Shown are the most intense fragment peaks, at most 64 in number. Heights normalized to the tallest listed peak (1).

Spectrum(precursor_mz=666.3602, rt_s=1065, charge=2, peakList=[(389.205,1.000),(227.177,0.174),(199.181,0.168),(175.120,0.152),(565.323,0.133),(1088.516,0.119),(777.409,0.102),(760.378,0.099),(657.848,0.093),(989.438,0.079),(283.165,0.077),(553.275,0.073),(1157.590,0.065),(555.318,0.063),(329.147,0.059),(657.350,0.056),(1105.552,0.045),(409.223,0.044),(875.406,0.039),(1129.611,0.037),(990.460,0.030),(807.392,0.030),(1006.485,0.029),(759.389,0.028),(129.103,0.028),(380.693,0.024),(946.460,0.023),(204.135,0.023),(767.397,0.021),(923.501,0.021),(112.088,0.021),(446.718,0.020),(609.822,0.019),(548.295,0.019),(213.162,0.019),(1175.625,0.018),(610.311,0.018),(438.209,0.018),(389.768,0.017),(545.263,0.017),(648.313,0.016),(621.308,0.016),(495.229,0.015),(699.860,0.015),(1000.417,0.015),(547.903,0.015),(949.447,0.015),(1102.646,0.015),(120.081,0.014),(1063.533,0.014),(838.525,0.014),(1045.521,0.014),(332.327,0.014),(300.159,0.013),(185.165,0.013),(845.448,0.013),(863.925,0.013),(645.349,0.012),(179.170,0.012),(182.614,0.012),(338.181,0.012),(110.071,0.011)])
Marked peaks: 112.088: imm(R-NH3), 175.120: y(1), 185.165: internal-IV-CO, 199.181: a(2), 213.162: internal-IV, 227.177: b(2), 329.147: internal-VND, 338.181: y(2), 380.693: y(6)-NH3++, 389.205: y(6)++, 409.223: y(3), 438.209: y(7)-NH3++, 446.718: y(7)++, 495.229: y(8)-NH3++, 548.295: y(4)-NH3, 553.275: y(9)++, 555.318: b(5), 565.323: y(4), 609.822: y(10)++, 657.350: prec-H2O++, 657.848: prec-NH3++, 759.389: y(6)-H2O, 760.378: y(6)-NH3, 767.397: b(7), 777.409: y(6), 875.406: y(7)-NH3, 923.501: b(8), 989.438: y(8)-NH3, 1006.485: y(8), 1088.516: y(9)-NH3, 1105.552: y(9), 1129.611: a(10), 1157.590: b(10)
Call: LIVNDPDRAYR
Confidence: near certain
Modifications: none; Precursor error: +4.9 ppm; Intensity explained: 84%; Backbone bonds with an ion: 9 of 10; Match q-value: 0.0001; From protein: Uncharacterized conserved protein, contains tandem ACT domains (SAMN02745219_02954, A0A1M6KRE1); Location: 47-57; Stretches of unproven order: P6-D7

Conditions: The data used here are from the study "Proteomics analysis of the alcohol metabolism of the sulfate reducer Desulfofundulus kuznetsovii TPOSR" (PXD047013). This sample is of Desulfofundulus sp. TPOSR origin. Sample details: strain: TPOSR (DSM 110707); genome: GCF_011393055.1; material: cells; treatment: lactate (20 mM) as electron donor; time: mid-exponential phase. Protein cleavage by trypsin. Measured on Orbitrap Exploris 480 (HCD).